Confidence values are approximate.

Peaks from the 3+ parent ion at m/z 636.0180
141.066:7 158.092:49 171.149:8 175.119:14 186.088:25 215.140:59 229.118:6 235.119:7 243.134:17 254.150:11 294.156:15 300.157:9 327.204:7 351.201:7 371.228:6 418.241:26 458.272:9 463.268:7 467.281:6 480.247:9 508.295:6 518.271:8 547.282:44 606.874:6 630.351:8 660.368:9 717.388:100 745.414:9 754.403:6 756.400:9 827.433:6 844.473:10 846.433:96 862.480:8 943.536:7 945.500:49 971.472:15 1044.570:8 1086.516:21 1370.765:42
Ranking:
- ELGVHPTKVVEGIESGVR, 99%
Formula: C83H140N24O27
Monoisotopic mass: 1905.0320 Da
Precursor error: +0.1 ppm
Share of listed intensity explained: 78%
Cleavages seen: 11 of 17
Observed mass: 1905.032 Da
Stretches of unproven order: E1-L2, V4-H5, P6-K8, S15-V17
Fragment annotation:
158.092 y1-NH3
175.119 y1
215.140 a2
229.118 internal VE
235.119 internal HP
243.134 b2
294.156 internal GVH
300.157 b3
327.204 internal PTK
418.241 y4
518.271 b5-H2O
547.282 y5
660.368 y6
717.388 y7
745.414 y14-H2O²⁺
844.473 b8-H2O
846.433 y8
862.480 b8
943.536 b9-H2O
945.500 y9
1044.570 y10
1370.765 y13

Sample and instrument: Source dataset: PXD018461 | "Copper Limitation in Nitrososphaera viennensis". Species sampled: Nitrososphaera viennensis EN76. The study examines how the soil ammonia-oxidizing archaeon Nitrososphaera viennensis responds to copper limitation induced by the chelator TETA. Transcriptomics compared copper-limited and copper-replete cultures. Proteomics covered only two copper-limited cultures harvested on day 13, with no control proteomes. Conditions of this sample: strain: EN76; material: cells; treatment: copper limitation (TETA chelator); time: 13 days; extract: TRIzol protein extract. Enzymatic digestion was performed using trypsin. Spectra from Q Exactive Plus. Peaks come from MaxQuant's processed lists, in which most multiply charged fragments are given as 1+.